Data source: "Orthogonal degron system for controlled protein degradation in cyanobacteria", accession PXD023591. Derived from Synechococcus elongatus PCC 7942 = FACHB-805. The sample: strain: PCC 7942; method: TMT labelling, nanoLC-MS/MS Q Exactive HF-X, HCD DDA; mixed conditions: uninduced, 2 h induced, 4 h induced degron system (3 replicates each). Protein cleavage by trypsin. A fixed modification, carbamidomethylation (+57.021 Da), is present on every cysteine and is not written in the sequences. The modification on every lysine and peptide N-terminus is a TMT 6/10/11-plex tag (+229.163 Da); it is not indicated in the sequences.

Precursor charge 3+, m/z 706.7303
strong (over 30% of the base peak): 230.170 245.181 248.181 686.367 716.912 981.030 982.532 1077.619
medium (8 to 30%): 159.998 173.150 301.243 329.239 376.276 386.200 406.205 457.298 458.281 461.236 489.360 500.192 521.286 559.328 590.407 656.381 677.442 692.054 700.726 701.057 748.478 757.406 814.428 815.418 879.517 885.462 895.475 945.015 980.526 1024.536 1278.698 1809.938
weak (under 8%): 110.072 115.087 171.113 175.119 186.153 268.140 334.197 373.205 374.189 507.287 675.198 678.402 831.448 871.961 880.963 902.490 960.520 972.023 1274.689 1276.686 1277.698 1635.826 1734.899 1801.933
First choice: VQNDAGARPTMASTLK
Certainty: very strong, 99%
PTMs: only the fixed ones; Calculated monoisotopic mass: 2117.1669 Da; Precursor error: +1.0 ppm; Explained intensity: 52%; Bond coverage: 13 of 15; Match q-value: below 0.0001; From protein: Uncharacterized protein (Synpcc7942_1434, Q31NA5); Residues: 154-169; Order taken from the database: N3-D4, P9-T10
Peak labels: {"376.276": "y1", "489.360": "y2", "245.181": "y2 2+", "590.407": "y3", "677.442": "y4", "748.478": "y5", "879.517": "y6", "1077.619": "y8", "716.912": "y12 2+", "831.448": "y14 2+", "895.475": "y15 2+", "329.239": "b1", "457.298": "b2", "686.367": "b4", "757.406": "b5", "814.428": "b6", "885.462": "b7", "521.286": "b8 2+", "815.418": "b14 2+", "871.961": "b15 2+", "1024.536": "b8-NH3", "301.243": "a1", "700.726": "prec-H2O 3+", "701.057": "prec-NH3 3+", "230.170": "tag ion"}